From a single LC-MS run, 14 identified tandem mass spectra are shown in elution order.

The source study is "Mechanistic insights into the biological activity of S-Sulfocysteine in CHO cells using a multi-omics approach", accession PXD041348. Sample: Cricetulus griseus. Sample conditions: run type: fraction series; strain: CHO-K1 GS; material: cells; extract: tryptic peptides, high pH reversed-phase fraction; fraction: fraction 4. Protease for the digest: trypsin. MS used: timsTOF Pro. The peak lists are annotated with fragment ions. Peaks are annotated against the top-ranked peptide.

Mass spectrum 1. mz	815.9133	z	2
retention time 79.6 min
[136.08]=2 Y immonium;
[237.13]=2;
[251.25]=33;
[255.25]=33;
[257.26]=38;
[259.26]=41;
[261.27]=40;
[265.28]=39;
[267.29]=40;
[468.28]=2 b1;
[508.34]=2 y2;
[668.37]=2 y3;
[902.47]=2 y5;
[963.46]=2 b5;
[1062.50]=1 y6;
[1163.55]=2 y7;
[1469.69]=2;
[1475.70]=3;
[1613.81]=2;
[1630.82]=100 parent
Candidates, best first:
  (+304.21)-YTC(+57.02)SFC(+57.02)GK(+304.21) - 90%

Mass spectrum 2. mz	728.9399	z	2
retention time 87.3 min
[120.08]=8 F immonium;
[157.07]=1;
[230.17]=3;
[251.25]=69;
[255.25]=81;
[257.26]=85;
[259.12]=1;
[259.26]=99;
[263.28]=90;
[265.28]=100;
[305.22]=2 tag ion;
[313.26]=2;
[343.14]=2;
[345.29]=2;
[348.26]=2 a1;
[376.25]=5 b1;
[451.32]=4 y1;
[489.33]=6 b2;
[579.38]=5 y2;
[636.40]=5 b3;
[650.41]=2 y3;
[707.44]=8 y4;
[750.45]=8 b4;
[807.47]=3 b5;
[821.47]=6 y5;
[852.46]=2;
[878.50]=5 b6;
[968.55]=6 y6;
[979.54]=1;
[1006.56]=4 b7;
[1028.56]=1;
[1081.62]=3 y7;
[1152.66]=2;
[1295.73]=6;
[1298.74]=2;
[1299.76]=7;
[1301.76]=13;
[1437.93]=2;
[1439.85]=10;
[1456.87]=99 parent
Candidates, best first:
  (+304.21)-ALFNGAQK(+304.21) - 90%

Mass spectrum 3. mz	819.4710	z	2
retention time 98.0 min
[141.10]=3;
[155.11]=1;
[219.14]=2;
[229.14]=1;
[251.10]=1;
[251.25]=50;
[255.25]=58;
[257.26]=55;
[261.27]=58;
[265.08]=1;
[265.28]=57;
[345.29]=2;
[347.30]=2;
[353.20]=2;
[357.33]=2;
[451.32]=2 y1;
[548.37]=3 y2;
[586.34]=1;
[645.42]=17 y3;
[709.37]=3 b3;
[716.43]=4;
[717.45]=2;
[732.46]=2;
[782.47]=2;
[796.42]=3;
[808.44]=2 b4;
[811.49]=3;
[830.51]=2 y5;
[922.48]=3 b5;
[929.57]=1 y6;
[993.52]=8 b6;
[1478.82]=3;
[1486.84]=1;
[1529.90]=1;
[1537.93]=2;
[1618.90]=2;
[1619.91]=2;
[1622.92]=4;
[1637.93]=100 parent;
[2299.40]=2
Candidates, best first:
  (+304.21)-MLC(+57.02)VNAPPK(+304.21) - 90%

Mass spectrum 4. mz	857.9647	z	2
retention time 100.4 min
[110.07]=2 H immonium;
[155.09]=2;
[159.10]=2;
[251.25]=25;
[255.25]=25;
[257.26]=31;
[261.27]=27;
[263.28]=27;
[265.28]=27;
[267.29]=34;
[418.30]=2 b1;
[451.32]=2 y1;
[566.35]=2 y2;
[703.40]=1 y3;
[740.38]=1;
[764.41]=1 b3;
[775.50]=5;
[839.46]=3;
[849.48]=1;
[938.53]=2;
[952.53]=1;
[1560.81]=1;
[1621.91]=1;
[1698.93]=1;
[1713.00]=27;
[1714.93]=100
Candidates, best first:
  (+304.21)-LWC(+57.02)TFHDK(+304.21) - 90%

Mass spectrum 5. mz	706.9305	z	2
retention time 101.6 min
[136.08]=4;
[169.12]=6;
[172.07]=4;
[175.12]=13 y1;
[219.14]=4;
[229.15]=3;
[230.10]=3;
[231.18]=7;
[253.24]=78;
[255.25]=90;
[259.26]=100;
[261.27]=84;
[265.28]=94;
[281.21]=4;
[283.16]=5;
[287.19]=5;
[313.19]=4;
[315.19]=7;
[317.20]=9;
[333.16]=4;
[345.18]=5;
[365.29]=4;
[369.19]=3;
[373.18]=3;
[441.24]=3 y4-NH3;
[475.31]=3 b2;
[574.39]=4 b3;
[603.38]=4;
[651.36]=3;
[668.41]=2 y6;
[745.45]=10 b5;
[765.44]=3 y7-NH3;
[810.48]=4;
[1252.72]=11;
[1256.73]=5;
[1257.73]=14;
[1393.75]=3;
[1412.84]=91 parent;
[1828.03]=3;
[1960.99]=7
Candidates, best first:
  (+304.21)-GLVGNPLPSVR - 90%

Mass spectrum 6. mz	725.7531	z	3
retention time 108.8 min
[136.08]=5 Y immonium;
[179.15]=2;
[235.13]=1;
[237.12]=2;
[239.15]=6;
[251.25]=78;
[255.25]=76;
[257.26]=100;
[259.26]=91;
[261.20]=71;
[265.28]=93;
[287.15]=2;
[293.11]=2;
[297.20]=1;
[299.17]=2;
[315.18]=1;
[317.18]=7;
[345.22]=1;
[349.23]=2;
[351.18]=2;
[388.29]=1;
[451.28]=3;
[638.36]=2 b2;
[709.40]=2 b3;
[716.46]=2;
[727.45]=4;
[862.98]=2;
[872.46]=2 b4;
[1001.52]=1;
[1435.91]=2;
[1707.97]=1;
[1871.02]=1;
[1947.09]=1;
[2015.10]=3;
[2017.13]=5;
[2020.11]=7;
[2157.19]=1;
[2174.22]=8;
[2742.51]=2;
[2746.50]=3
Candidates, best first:
  (+304.21)-FWAYEQYK(+304.21)K(+304.21) - 90%

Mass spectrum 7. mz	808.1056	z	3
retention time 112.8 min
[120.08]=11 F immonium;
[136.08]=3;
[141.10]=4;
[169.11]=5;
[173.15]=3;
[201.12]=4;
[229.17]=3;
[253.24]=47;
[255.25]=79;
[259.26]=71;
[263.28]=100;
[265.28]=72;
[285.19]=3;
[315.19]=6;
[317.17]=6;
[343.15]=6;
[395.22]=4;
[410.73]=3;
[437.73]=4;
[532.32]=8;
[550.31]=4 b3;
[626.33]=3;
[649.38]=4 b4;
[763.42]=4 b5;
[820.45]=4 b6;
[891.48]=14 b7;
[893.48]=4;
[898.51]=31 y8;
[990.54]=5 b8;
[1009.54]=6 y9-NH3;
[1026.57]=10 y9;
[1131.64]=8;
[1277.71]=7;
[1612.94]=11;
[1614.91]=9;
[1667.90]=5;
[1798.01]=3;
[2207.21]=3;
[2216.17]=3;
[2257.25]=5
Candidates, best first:
  (+304.21)-SGTVNGAVGTTFQPQNTLLGR - 90%

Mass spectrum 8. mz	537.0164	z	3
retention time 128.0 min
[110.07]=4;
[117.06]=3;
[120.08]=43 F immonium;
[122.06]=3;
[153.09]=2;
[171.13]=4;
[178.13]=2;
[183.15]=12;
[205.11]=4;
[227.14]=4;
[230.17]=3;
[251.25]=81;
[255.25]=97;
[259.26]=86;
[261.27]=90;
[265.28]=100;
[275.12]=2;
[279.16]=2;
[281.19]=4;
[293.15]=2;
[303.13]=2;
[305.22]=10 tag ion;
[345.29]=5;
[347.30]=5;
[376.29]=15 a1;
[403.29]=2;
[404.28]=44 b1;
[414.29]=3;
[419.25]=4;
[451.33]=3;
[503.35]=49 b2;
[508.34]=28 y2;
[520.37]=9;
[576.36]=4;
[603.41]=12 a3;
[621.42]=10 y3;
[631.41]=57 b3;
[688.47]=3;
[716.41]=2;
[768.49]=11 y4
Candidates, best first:
  (+304.21)-VVQPIFLGK(+304.21) - 99%

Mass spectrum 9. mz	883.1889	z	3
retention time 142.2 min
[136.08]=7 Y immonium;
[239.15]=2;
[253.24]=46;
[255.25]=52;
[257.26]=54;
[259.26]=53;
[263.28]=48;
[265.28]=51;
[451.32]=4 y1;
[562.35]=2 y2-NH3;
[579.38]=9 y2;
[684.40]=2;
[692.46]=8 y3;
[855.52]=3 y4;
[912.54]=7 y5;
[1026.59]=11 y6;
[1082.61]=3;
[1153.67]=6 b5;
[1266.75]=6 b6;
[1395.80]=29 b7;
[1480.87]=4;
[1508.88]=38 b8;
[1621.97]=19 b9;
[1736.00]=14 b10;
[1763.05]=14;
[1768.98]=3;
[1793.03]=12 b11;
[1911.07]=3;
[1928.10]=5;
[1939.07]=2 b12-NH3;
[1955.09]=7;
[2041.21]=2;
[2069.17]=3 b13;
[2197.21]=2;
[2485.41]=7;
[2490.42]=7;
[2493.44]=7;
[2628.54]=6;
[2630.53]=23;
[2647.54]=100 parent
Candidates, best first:
  (+304.21)-SK(+304.21)EEALELINGYIQK(+304.21) - 99%

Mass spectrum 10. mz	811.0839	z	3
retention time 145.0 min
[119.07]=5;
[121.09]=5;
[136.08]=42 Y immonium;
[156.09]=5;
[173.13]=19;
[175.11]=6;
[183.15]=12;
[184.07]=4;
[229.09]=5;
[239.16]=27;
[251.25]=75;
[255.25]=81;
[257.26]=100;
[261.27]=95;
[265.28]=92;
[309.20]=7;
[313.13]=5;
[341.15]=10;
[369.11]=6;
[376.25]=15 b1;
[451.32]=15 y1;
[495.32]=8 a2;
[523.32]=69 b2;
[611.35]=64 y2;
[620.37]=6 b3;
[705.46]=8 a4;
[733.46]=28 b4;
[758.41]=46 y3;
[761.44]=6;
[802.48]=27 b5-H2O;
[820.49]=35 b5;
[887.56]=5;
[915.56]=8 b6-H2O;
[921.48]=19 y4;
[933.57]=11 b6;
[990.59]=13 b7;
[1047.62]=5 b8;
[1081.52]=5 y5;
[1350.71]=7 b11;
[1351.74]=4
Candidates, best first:
  (+304.21)-AFPLSLGGSDTC(+57.02)YFC(+57.02)K(+304.21) - 99%

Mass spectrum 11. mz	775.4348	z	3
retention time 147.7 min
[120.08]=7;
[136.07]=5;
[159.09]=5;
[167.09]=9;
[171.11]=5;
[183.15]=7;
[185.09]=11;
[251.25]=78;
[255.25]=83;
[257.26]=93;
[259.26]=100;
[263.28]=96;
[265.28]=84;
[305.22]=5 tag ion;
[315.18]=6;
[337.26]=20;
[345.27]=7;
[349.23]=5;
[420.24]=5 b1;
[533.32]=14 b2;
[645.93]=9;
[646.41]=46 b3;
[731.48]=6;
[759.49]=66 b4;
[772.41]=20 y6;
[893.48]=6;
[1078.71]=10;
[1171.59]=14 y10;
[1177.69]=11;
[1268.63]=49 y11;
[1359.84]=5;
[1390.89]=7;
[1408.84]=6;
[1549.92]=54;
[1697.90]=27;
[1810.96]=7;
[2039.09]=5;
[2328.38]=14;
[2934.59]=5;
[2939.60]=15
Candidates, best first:
  (+304.21)-DLLLPVTPPSTNPLVQC(+57.02)R - 90%

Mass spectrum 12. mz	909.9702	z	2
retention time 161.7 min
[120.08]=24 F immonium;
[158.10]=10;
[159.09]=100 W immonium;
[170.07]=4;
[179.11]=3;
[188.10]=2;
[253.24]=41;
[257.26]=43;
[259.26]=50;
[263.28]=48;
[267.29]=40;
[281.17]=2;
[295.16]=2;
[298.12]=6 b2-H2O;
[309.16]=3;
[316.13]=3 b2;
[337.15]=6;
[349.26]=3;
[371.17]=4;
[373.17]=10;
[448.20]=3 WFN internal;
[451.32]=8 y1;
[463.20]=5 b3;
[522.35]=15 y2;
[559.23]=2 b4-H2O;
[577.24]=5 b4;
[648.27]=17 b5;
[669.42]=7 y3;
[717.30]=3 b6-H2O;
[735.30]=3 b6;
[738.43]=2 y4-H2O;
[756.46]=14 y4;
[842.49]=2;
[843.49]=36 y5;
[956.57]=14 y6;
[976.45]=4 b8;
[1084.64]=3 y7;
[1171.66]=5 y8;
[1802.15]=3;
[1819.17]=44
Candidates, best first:
  (+42.01)-SWFNASQLSSFAK(+304.21) - 99%

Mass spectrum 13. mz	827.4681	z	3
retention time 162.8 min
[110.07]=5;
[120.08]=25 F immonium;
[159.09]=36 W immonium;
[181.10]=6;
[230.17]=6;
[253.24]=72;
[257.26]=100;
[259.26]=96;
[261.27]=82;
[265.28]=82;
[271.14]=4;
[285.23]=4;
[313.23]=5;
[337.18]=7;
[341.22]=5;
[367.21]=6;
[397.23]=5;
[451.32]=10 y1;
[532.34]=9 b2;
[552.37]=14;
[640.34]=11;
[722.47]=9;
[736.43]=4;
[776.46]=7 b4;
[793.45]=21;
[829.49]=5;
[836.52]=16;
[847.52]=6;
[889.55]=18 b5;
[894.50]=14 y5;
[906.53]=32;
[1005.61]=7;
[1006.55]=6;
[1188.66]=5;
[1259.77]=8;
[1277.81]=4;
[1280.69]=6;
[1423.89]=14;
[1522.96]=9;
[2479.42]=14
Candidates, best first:
  (+304.21)-VQPFLPTWLAEPSC(+57.02)VK(+304.21) - 90%

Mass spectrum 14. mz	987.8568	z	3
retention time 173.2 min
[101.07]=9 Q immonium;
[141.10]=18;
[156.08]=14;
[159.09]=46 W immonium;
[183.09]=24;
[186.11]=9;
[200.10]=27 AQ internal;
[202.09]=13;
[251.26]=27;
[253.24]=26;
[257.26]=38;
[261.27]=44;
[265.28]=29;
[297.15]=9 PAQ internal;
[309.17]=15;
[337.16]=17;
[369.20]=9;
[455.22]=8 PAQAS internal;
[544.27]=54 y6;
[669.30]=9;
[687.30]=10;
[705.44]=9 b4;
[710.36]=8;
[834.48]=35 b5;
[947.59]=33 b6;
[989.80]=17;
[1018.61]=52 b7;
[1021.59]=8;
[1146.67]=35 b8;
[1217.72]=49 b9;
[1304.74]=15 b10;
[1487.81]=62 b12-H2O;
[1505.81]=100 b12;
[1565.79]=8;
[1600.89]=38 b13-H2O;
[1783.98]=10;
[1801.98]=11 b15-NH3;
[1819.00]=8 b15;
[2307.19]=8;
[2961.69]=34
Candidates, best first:
  (+304.21)-VSITELAQASNSLISWGQDLPAQASA - 90%